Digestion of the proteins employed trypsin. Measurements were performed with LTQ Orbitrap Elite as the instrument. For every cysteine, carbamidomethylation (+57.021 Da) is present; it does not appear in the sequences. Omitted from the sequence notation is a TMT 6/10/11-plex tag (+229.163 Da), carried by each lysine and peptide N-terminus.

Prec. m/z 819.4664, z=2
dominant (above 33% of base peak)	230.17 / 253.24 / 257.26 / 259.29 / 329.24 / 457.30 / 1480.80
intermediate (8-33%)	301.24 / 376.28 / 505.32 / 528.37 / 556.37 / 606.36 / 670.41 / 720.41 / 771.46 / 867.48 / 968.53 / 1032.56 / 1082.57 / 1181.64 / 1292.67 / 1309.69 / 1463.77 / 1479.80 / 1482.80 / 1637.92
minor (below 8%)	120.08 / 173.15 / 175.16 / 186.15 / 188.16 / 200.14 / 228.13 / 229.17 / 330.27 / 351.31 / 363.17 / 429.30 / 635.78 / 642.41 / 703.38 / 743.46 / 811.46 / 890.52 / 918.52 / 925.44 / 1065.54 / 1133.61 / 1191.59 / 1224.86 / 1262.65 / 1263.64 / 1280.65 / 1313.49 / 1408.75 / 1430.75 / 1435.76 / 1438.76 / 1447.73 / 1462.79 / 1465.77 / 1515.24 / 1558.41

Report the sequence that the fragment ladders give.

Precursor at m/z 819.4664 and 2+, hence neutral mass 1636.918 Da.

y series, reading in from the C-terminus, initial value water plus a proton (19.018):
y1 376.28: +357.26 = K(+229.16)
y2 505.32: +129.04 = E
y3 606.36: +101.04 = T
y4 720.41: +114.05 = N
y5 867.48: +147.07 = F
y6 968.53: +101.05 = T
y7 1082.57: +114.04 = N
y8 1181.64: +99.07 = V
y9 1309.69: +128.05 = Q
Last y ion to whole peptide (MH+): 328.24 = V with the terminal +229.16

The b-ion series, read from the N-terminus, with a start of 1.007 (one proton):
b1 329.24: +328.23 = V with the terminal +229.16
b2 457.30: +128.06 = Q
b3 556.37: +99.07 = V
b4 670.41: +114.04 = N
b5 771.46: +101.05 = T
b6 918.52: +147.06 = F
b7 1032.56: +114.04 = N
b8 1133.61: +101.05 = T
b9 1262.65: +129.04 = E
Beyond the last b ion, up to the whole peptide (MH+, less water): 357.26 = K(+229.16)

VQVNTFNTEK, calculated mass 1636.919 Da, is the peptide that was matched.

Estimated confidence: high, 99%
Fragment ions: {"120.08": "immonium F", "200.14": "int. QV-CO", "228.13": "int. QV", "230.17": "whole tag", "301.24": "a1", "329.24": "b1", "363.17": "int. NTF", "376.28": "y1", "429.30": "a2", "457.30": "b2", "505.32": "y2", "528.37": "a3", "556.37": "b3", "606.36": "y3", "642.41": "a4", "670.41": "b4", "703.38": "y4-NH3", "720.41": "y4", "743.46": "a5", "771.46": "b5", "867.48": "y5", "918.52": "b6", "968.53": "y6", "1032.56": "b7", "1065.54": "y7-NH3", "1082.57": "y7", "1133.61": "b8", "1181.64": "y8", "1262.65": "b9", "1292.67": "y9-NH3", "1309.69": "y9", "1637.92": "precursor"}